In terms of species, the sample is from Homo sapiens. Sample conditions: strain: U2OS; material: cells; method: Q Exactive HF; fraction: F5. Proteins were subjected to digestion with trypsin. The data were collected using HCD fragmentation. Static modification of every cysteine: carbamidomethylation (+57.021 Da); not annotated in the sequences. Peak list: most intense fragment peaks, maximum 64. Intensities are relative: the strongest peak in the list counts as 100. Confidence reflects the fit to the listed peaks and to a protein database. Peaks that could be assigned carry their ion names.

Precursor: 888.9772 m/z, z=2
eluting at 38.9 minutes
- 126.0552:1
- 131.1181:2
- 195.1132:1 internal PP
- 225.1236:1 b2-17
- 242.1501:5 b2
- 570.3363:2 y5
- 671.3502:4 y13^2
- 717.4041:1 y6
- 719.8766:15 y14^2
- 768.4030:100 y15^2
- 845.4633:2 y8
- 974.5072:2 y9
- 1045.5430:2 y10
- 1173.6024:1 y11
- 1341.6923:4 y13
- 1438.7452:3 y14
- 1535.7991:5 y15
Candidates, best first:
#1 LQPPPAQAEGAFPNLAR	99%
Molecular formula: C80H125N23O23; Calculated mass: 1775.9319 Da; Share of listed intensity explained: 98%; Backbone bonds with an ion: 9 of 16; Protein: Immediate early response gene 2 protein (IER2, Q9BTL4); Residues: 160-176; Observed mass: 1775.940 Da